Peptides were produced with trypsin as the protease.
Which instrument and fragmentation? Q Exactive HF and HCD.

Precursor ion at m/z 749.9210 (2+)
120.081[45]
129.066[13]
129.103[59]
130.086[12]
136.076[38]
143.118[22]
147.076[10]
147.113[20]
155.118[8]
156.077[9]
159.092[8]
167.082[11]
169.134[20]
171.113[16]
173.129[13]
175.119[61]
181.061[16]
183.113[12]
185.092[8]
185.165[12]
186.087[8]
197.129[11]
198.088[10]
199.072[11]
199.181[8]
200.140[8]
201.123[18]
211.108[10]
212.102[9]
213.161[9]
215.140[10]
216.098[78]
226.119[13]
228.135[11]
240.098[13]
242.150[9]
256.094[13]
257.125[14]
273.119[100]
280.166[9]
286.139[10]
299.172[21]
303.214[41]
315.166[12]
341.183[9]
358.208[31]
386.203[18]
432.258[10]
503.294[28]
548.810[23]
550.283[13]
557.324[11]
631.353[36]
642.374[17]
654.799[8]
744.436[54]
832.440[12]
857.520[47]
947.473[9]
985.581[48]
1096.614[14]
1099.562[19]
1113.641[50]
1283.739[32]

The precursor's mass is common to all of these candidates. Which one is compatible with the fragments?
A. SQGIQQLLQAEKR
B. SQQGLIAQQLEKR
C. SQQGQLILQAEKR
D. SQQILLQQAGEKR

It is A, SQGIQQLLQAEKR. Looking at matched b and y ions, we get 15 for A, 7 for B, 10 for C and 6 for D.

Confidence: 99%
Peak labels: b3 (273.119), b2 (216.098), y1 (175.119), y6 (744.436), y9 (1113.641), y8 (985.581), y7 (857.520), y2 (303.214), y5 (631.353), y11 (1283.739), a4 (358.208), y4 (503.294), y9-NH3^2 (548.810), int. GI-CO (143.118), int. QGI (299.172), b4 (386.203), y11^2 (642.374), int. GI (171.113), y9-NH3 (1096.614), int. QQ (257.125), b3-NH3 (256.094), b2-NH3 (199.072), y9^2 (557.324), y3 (432.258), b2-H2O (198.088), int. IQ (242.150), int. QG (186.087)